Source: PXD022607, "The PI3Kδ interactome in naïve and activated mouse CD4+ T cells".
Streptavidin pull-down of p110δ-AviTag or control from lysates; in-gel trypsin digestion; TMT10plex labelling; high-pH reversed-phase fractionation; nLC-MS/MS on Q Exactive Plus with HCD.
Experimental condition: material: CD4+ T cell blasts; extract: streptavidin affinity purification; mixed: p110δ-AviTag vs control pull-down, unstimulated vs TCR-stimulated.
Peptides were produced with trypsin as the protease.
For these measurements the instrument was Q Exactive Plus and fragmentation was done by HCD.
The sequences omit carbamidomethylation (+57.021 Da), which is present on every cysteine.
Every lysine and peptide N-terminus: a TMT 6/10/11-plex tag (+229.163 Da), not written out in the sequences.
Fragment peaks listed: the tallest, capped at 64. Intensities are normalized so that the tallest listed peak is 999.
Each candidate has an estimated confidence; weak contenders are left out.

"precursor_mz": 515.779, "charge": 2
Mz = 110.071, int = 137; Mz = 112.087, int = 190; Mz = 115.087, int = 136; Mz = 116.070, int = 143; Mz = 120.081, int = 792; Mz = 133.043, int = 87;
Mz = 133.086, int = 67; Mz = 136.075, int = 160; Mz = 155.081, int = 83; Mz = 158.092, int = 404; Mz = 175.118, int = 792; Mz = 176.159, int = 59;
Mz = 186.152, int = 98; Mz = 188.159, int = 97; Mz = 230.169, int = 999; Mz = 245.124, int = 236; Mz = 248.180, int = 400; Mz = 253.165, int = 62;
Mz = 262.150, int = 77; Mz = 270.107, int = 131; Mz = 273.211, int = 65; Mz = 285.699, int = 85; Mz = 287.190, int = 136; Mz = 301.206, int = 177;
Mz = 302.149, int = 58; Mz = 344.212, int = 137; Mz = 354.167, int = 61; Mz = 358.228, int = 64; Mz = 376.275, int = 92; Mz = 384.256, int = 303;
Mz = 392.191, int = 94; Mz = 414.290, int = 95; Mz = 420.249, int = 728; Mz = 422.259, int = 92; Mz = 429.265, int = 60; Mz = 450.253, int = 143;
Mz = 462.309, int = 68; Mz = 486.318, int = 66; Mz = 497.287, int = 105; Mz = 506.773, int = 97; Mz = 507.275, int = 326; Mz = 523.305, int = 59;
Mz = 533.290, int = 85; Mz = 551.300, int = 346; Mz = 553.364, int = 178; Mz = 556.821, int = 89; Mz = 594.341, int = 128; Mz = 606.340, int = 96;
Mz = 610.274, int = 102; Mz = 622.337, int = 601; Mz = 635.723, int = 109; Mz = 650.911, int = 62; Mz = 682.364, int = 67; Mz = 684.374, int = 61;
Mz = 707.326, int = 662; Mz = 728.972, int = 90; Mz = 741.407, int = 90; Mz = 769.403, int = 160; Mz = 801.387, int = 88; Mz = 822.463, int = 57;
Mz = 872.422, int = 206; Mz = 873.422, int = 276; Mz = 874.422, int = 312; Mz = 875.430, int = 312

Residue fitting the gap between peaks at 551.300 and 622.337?
The peaks are 71.037 apart, matching alanine (A) with residue mass 71.037.

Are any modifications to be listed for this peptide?
No, none.

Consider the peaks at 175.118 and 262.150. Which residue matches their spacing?
Between the peaks lies a gap of 87.032, matching serine (S), for which the residue mass is 87.032.

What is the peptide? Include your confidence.
GYTAFSR, 0.99

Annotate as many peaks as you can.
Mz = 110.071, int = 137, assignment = n/a; Mz = 112.087, int = 190, assignment = Imm-R-NH3; Mz = 115.087, int = 136, assignment = n/a; Mz = 116.070, int = 143, assignment = n/a; Mz = 120.081, int = 792, assignment = Imm-F; Mz = 133.043, int = 87, assignment = n/a;
Mz = 133.086, int = 67, assignment = n/a; Mz = 136.075, int = 160, assignment = Imm-Y; Mz = 155.081, int = 83, assignment = n/a; Mz = 158.092, int = 404, assignment = y1-NH3; Mz = 175.118, int = 792, assignment = y1; Mz = 176.159, int = 59, assignment = n/a;
Mz = 186.152, int = 98, assignment = n/a; Mz = 188.159, int = 97, assignment = n/a; Mz = 230.169, int = 999, assignment = whole tag; Mz = 245.124, int = 236, assignment = y2-NH3; Mz = 248.180, int = 400, assignment = n/a; Mz = 253.165, int = 62, assignment = n/a;
Mz = 262.150, int = 77, assignment = y2; Mz = 270.107, int = 131, assignment = n/a; Mz = 273.211, int = 65, assignment = n/a; Mz = 285.699, int = 85, assignment = n/a; Mz = 287.190, int = 136, assignment = b1; Mz = 301.206, int = 177, assignment = n/a;
Mz = 302.149, int = 58, assignment = n/a; Mz = 344.212, int = 137, assignment = n/a; Mz = 354.167, int = 61, assignment = n/a; Mz = 358.228, int = 64, assignment = n/a; Mz = 376.275, int = 92, assignment = n/a; Mz = 384.256, int = 303, assignment = n/a;
Mz = 392.191, int = 94, assignment = y3-NH3; Mz = 414.290, int = 95, assignment = n/a; Mz = 420.249, int = 728, assignment = n/a; Mz = 422.259, int = 92, assignment = a2; Mz = 429.265, int = 60, assignment = n/a; Mz = 450.253, int = 143, assignment = b2;
Mz = 462.309, int = 68, assignment = n/a; Mz = 486.318, int = 66, assignment = n/a; Mz = 497.287, int = 105, assignment = n/a; Mz = 506.773, int = 97, assignment = parent-H2O²⁺; Mz = 507.275, int = 326, assignment = n/a; Mz = 523.305, int = 59, assignment = a3;
Mz = 533.290, int = 85, assignment = b3-H2O; Mz = 551.300, int = 346, assignment = b3; Mz = 553.364, int = 178, assignment = n/a; Mz = 556.821, int = 89, assignment = n/a; Mz = 594.341, int = 128, assignment = a4; Mz = 606.340, int = 96, assignment = n/a;
Mz = 610.274, int = 102, assignment = n/a; Mz = 622.337, int = 601, assignment = b4; Mz = 635.723, int = 109, assignment = n/a; Mz = 650.911, int = 62, assignment = n/a; Mz = 682.364, int = 67, assignment = n/a; Mz = 684.374, int = 61, assignment = n/a;
Mz = 707.326, int = 662, assignment = n/a; Mz = 728.972, int = 90, assignment = n/a; Mz = 741.407, int = 90, assignment = a5; Mz = 769.403, int = 160, assignment = b5; Mz = 801.387, int = 88, assignment = n/a; Mz = 822.463, int = 57, assignment = n/a;
Mz = 872.422, int = 206, assignment = n/a; Mz = 873.422, int = 276, assignment = n/a; Mz = 874.422, int = 312, assignment = n/a; Mz = 875.430, int = 312, assignment = n/a